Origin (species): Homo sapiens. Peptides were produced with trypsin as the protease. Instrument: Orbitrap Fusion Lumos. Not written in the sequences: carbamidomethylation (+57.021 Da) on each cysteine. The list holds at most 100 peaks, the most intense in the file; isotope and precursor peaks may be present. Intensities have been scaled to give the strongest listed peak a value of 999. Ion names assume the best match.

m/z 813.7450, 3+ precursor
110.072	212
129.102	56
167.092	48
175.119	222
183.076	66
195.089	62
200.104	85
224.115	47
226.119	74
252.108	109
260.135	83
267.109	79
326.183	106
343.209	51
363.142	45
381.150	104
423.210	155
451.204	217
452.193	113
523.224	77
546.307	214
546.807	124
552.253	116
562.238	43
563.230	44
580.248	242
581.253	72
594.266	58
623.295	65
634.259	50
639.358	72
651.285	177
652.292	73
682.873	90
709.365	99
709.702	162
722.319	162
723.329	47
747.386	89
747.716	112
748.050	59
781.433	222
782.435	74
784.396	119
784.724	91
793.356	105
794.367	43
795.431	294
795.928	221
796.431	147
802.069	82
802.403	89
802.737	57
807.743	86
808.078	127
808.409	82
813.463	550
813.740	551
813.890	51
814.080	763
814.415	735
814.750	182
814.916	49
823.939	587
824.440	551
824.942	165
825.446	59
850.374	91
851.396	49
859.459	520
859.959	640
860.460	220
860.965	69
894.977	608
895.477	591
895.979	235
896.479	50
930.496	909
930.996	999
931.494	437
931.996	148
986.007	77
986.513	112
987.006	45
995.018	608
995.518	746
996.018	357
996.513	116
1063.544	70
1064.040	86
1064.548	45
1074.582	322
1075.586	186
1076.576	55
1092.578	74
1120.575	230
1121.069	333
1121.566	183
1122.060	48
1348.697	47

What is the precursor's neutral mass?
2438.213 Da, obtained as 3 × (m/z − 1.00728).

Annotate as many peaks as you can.
- immonium H, 110.072
- internal GH-CO, 167.092
- y(1), 175.119
- b(2)-NH3, 183.076
- internal GH, 195.089
- b(2), 200.104
- internal PQ, 226.119
- internal GGH, 252.108
- internal HE, 267.109
- y(3)-NH3, 326.183
- y(3), 343.209
- internal GGHE, 381.150
- a(5), 423.210
- b(5), 451.204
- y(11)^2+, 546.307
- y(11)^2+ iso1, 546.807
- a(6), 552.253
- b(6)-H2O, 562.238
- b(6), 580.248
- b(6) iso1, 581.253
- b(7)-NH3, 634.259
- y(13)^2+, 639.358
- b(7), 651.285
- b(7) iso1, 652.292
- y(14)^2+, 682.873
- b(8), 722.319
- y(24)^3+, 747.386
- y(24)^3+ iso1, 747.716
- y(24)^3+ iso2, 748.050
- y(8), 781.433
- y(8) iso1, 782.435
- b(9), 793.356
- y(16)^2+, 795.431
- y(16)^2+ iso1, 795.928
- y(16)^2+ iso2, 796.431
- parent-H2O^3+, 807.743
- parent-H2O^3+ iso1, 808.078
- parent-H2O^3+ iso2, 808.409
- y(17)^2+, 823.939
- y(17)^2+ iso1, 824.440
- y(17)^2+ iso2, 824.942
- y(17)^2+ iso3, 825.446
- b(10), 850.374
- y(18)^2+, 859.459
- y(18)^2+ iso1, 859.959
- y(18)^2+ iso2, 860.460
- y(18)^2+ iso3, 860.965
- y(19)^2+, 894.977
- y(19)^2+ iso1, 895.477
- y(19)^2+ iso2, 895.979
- y(19)^2+ iso3, 896.479
- y(20)^2+, 930.496
- y(20)^2+ iso1, 930.996
- y(20)^2+ iso2, 931.494
- y(20)^2+ iso3, 931.996
- y(21)-H2O^2+, 986.007
- y(21)-NH3^2+, 986.513
- y(21)-NH3^2+ iso1, 987.006
- y(21)^2+, 995.018
- y(21)^2+ iso1, 995.518
- y(21)^2+ iso2, 996.018
- y(21)^2+ iso3, 996.513
- y(22)^2+, 1063.544
- y(22)^2+ iso1, 1064.040
- y(22)^2+ iso2, 1064.548
- y(11)-NH3, 1074.582
- y(11)-NH3 iso1, 1075.586
- y(24)^2+, 1120.575
- y(24)^2+ iso1, 1121.069
- y(24)^2+ iso2, 1121.566
- y(24)^2+ iso3, 1122.060

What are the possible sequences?
1. AQGGHEAAAGPQSSVPGRPAQAAPAR | firm, 99%